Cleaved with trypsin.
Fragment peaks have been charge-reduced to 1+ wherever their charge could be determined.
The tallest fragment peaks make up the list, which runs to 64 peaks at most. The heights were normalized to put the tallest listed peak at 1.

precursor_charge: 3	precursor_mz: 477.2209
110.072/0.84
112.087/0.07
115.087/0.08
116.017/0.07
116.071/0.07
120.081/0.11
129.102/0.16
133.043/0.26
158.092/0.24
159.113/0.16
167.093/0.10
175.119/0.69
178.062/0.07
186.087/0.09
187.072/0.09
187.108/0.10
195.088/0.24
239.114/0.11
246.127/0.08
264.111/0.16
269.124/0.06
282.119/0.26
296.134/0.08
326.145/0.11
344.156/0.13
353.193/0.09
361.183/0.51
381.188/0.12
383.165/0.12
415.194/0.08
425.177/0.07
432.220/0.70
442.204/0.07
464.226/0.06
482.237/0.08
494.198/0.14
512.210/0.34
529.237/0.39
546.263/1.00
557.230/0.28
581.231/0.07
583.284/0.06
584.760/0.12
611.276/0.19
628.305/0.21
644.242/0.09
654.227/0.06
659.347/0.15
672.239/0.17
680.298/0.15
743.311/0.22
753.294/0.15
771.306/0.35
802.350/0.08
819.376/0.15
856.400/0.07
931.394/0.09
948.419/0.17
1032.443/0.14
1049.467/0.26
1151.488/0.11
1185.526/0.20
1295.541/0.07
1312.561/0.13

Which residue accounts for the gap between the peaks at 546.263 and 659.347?
Gap: 113.084 | Match: leucine or isoleucine (L/I) | Residue mass: 113.084

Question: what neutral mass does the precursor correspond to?
1428.641 Da. Working: subtract the proton mass 1.00728 from the m/z, then multiply by 3.

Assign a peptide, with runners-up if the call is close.
VSGHTEC[+57.0215]INAGER
Assignment confidence: 99%

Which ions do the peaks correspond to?
- 546.263: y5
- 110.072: imm H
- 432.220: y4
- 175.119: y1
- 361.183: y3
- 529.237: y5-NH3
- 771.306: b7
- 282.119: SGH internal
- 133.043: imm C(cam)
- 1049.467: y9
- 158.092: y1-NH3
- 195.088: GH internal
- 743.311: a7
- 611.276: b6
- 948.419: y8
- 159.113: a2
- 264.111: SGH-H2O internal
- 819.376: y7
- 659.347: y6
- 753.294: b7-H2O
- 1032.443: y9-NH3
- 344.156: y3-NH3
- 1312.561: y12-H2O
- 383.165: SGHT internal
- 584.760: y10-H2O++
- 381.188: b4
- 239.114: HT internal
- 187.108: b2
- 167.093: GH-CO internal
- 353.193: a4
- 187.072: GE internal
- 186.087: NA internal
- 931.394: y8-NH3
- 482.237: b5
- 415.194: y4-NH3
- 802.350: y7-NH3
- 296.134: GHT internal
- 112.087: imm R-NH3
- 425.177: GHTE internal
- 464.226: b5-H2O
- 583.284: a6

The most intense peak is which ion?
The ion y5 gives the peak at m/z 546.263; it corresponds to the last 5 residues (NAGER), charge 1+.